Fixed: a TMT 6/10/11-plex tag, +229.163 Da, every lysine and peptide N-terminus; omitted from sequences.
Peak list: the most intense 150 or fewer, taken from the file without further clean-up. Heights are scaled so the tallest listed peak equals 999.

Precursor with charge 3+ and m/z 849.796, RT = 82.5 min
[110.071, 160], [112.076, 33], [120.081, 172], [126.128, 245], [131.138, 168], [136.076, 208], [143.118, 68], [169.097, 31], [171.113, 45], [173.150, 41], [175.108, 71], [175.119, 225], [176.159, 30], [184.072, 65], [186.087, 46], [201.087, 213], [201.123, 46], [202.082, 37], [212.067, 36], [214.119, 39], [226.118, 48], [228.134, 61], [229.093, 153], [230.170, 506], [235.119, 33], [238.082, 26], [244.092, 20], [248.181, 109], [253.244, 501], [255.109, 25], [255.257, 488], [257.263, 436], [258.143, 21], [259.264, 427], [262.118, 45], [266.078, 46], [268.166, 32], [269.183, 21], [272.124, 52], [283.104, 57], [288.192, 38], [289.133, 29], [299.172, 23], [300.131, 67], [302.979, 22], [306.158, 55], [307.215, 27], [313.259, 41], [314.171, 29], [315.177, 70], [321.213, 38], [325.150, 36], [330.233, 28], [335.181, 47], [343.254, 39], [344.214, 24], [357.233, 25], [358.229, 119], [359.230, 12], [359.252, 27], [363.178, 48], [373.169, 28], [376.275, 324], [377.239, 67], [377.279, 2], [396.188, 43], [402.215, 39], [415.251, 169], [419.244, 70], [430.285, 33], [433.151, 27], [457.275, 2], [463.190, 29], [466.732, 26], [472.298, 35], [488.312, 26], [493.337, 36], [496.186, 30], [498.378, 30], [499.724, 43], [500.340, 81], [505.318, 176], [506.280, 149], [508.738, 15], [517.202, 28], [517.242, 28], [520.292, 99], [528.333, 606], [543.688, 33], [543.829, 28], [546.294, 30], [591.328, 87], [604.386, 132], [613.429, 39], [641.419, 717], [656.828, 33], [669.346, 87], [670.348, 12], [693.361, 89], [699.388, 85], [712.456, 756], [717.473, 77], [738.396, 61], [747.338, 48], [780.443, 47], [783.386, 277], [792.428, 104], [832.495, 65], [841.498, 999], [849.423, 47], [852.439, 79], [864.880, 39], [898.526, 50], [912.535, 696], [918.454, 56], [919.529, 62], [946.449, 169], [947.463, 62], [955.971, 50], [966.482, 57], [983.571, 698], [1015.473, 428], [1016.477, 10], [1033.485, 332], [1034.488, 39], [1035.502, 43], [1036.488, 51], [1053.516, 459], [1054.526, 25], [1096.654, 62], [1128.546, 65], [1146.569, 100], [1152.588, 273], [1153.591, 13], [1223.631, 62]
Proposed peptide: QGLIAEAAINNAVSNNFATLMR - firm
Intensity explained: 55%
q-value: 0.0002
Protein match: Fibronectin type III-like domain-containing protein (KIW84_072478, A0A9D4VME1)
Residues: 347-368
Species: Pisum sativum
Measured neutral mass: 2546.366 Da
Order not shown by the fragments: none
Explained peaks: 841.498 = b6, 712.456 = b5, 641.419 = b4, 983.571 = b8, 912.535 = b7, 528.333 = b3, 230.170 = cleaved tag, 1053.516 = y9, 1152.588 = y10, 126.128 = reporter, 175.119 = y1, 201.087 = AE internal, 120.081 = F immonium, 415.251 = b2, 131.138 = reporter, 229.093 = NN internal, 358.229 = b1, 520.292 = y4, 591.328 = y5, 500.340 = a3, 852.439 = y7, 419.244 = y3, 143.118 = GL-CO internal, 300.131 = NNA internal, 184.072 = SN-H2O internal, 1223.631 = y11, 1096.654 = b9, 228.134 = IN internal, 738.396 = y6, 966.482 = y8, 918.454 = y17^2, 306.158 = y2, 272.124 = AEA internal, 1036.488 = y9-NH3, 186.087 = NA internal, 171.113 = GL internal, 262.118 = NF internal, 1035.502 = y9-H2O, 402.215 = y3-NH3, 202.082 = SN internal, 289.133 = y2-NH3, 314.171 = IAE internal, 463.190 = SNNF internal, 330.233 = a1, 1054.526 = y9 isotope, 299.172 = AIN internal, 258.143 = AVS internal, 1153.591 = y10 isotope, 359.230 = b1 isotope

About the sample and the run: Source species: Lathyrus oleraceus subsp. oleraceus. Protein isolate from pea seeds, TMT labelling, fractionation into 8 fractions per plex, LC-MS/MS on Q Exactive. Sample details: material: seed protein isolate. The protein sample was treated with trypsin for digestion. Acquired on Q Exactive.